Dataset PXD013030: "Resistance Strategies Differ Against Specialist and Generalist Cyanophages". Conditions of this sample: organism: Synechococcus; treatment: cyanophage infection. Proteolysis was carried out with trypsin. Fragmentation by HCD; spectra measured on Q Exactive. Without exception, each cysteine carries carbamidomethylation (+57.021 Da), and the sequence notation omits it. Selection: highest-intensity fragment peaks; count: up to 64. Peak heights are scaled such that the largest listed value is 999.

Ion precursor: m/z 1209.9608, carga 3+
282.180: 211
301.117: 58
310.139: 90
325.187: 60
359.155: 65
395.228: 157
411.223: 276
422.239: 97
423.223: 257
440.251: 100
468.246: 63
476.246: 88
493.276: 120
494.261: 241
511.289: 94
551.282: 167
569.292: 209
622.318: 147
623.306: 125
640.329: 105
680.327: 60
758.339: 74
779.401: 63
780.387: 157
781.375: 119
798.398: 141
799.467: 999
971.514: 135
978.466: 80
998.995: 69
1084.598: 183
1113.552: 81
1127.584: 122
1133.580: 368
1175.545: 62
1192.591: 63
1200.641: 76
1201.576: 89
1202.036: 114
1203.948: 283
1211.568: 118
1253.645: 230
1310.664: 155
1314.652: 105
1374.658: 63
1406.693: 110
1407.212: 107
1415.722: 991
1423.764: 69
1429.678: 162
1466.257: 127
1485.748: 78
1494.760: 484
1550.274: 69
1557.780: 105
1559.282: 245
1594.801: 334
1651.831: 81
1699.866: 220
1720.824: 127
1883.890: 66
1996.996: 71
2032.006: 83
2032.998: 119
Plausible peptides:
- QTPIAEGTPINPALLDLYYKDDDLGDPLLTEAR | 90%
Mass error: +6.9 ppm | Backbone bonds with an ion: 18 of 32
Fragment matches: 476.25 is y4+, 799.47 is y7+, 971.51 is y9+, 1084.60 is y10+, 1314.65 is y12+, 1429.68 is y13+, 1557.78 is y14+, 1720.82 is y15+, 1883.89 is y16+, 1997.00 is y17+, 999.00 is y17++, 1253.65 is y22++, 1310.66 is y23++, 1415.72 is y25++, 1466.26 is y26++, 1494.76 is y27++, 1559.28 is y28++, 1594.80 is y29++, 1699.87 is y31++, 1133.58 is y31+++, 440.25 is b4+, 511.29 is b5+, 640.33 is b6+, 798.40 is b8+, 1407.21 is y25-NH3++, 1485.75 is y27-H2O++, 1550.27 is y28-H2O++, 310.14 is b3-NH3+, 422.24 is b4-H2O+, 423.22 is b4-NH3+, 493.28 is b5-H2O+, 494.26 is b5-NH3+, 622.32 is b6-H2O+, 623.31 is b6-NH3+, 680.33 is b7-NH3+, 780.39 is b8-H2O+, 781.38 is b8-NH3+, 1406.69 is b26-NH3++, 1203.95 is precursor-H2O+++, 282.18 is internal-PIA, 325.19 is internal-PIN, 359.16 is internal-KDD, 411.22 is internal-PIAE, 468.25 is internal-PIAEG, 569.29 is internal-PIAEGT